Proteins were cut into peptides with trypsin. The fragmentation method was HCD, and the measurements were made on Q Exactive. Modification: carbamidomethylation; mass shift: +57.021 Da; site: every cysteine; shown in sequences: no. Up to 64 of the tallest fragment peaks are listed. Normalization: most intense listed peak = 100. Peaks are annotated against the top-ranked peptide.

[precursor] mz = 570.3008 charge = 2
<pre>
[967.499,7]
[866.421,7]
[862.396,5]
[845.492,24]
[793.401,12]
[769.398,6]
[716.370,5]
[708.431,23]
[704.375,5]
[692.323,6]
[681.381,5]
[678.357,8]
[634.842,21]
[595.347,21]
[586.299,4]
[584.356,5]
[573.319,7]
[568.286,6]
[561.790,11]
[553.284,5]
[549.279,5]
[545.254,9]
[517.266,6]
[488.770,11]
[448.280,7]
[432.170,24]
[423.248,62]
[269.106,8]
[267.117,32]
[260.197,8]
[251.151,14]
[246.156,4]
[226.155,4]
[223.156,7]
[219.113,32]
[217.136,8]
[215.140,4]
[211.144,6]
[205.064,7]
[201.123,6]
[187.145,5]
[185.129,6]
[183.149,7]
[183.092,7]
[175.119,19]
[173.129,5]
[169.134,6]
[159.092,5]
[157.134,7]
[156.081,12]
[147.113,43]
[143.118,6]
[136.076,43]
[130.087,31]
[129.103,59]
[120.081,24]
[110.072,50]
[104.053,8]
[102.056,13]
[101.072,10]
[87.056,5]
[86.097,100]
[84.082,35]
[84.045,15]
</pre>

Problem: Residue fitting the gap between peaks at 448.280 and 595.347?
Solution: Between the peaks lies a gap of 147.067, matching phenylalanine (F), for which the residue mass is 147.068.

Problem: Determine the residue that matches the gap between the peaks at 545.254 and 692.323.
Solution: The peaks are 147.069 apart, matching phenylalanine (F) with residue mass 147.068.

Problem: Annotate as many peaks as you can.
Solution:
84.082: Imm-K-NH3
86.097: Imm-L/I
104.053: Imm-M
110.072: Imm-H
120.081: Imm-F
129.103: y1-H2O
130.087: y1-NH3
136.076: Imm-Y
147.113: y1
187.145: int(TI-CO)
215.140: int(TI)
223.156: int(HL-CO)
251.151: int(HL)
260.197: y2
267.117: a2
269.106: int(MH)
423.248: y7++
432.170: b3
448.280: y4
488.770: y8++
545.254: b4
561.790: p-NH3++
595.347: y5
692.323: b5
708.431: y6
845.492: y7
862.396: b7-H2O

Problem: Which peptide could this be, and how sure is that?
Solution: YMHLFSTIK
Confidence: 99%

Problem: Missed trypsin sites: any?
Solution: There are none.